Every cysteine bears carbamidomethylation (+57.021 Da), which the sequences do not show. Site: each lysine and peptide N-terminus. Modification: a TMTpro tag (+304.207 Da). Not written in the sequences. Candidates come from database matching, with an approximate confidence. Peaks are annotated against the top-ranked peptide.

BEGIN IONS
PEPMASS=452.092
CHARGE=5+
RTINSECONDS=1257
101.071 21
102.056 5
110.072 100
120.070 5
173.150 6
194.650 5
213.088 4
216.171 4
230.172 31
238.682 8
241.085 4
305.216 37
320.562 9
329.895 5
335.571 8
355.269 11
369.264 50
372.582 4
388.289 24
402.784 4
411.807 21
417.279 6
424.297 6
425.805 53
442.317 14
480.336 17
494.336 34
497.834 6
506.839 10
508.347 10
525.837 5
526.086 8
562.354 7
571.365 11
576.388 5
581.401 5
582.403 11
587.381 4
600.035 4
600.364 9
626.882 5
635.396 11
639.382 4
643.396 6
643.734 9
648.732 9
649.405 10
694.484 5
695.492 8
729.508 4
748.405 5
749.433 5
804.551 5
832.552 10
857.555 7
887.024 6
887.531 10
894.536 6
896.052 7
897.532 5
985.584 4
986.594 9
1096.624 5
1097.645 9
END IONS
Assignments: 442.317: y2 2+ +KK | 506.839: y3 2+ +E | 571.365: y4 2+ +E | 635.396: y5 2+ +Q | 369.264: b1 2+ +K | 425.805: b2 2+ +L | 494.336: b3 2+ +H | 329.895: b3 3+ | 372.582: b4 3+ +Q | 497.834: y3-H2O 2+ | 562.354: y4-H2O 2+ | 626.882: y5-NH3 2+ | 894.536: b7-H2O 2+ | 101.071: immonium Q | 102.056: immonium E | 110.072: immonium H | 305.216: cleaved tag
Putative IDs: {"KLHQEEKK": "99%"}
Modifications: only the fixed ones
Cleavages seen: 6 of 7
From protein: Septin-6 (Septin6, Q9R1T4)
Organism: Mus musculus
Precursor neutral mass: 2255.424 Da

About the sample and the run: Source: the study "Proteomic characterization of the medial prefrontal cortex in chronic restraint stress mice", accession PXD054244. Origin (species): Mus musculus. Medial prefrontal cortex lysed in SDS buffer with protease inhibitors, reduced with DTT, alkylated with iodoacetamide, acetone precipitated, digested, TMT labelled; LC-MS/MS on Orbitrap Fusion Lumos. For digestion, trypsin was used. Data acquired on Orbitrap Fusion Lumos.